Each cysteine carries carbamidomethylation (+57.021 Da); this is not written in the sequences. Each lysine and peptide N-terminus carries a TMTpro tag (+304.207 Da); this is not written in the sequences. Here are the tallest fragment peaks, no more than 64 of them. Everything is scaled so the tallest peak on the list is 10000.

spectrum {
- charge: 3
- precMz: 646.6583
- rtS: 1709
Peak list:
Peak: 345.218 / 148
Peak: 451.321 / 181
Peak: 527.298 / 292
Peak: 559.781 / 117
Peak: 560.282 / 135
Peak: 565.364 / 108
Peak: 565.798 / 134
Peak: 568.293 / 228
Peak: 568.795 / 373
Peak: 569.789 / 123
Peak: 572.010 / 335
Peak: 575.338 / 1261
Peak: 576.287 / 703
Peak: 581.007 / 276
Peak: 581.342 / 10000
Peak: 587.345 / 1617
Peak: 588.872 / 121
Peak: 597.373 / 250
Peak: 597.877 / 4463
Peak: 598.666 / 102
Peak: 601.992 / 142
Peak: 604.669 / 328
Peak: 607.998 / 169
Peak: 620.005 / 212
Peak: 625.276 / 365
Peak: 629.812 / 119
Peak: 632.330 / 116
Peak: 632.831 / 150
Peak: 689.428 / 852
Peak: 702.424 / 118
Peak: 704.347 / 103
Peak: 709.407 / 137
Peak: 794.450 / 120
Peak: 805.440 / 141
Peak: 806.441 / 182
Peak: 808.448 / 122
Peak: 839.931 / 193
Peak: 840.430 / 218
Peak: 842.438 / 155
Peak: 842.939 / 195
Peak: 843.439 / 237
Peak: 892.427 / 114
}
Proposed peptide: RIDS(+79.97)RGS(+79.97)HNK (90%)
Molecular formula: C62[13C]14H132N22[15N]4O28P2 | Precursor mass error: +0.0 ppm | Explained intensity: 10% | Bonds covered: 4 of 9 | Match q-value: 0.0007 | From protein: NTF2 domain-containing protein (PF3D7_1423700, Q8ILL5) | Location: 550-559 | Measured neutral mass: 1936.953 Da | Residues whose order the peaks leave open: R1-D3, S4-S7
Ion assignments: {"b3++": 345.218, "y1+": 451.321, "y2+": 565.364, "b7-H3PO4++": 569.789, "y7-H3PO4++": 576.287, "y7++": 625.276, "b3+": 689.428, "y3+": 702.424}

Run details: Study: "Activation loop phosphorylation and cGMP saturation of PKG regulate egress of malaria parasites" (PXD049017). Sample origin: Plasmodium falciparum 3D7. Sample conditions: strain: 3D7; material: schizonts; treatment: compound 2 for 2 h then washout for 15 min; extract: phosphopeptides (SMOAC TiO2 and Fe-NTA), high pH reversed-phase fraction; tmt mix: PKG-GFP control, pkg T695A and pkg T695E lines (rapamycin treated), 3 biological x 2 technical replicates; fraction: 4. Digestion enzyme: trypsin. MS instrument: Orbitrap Eclipse | fragmentation: CID.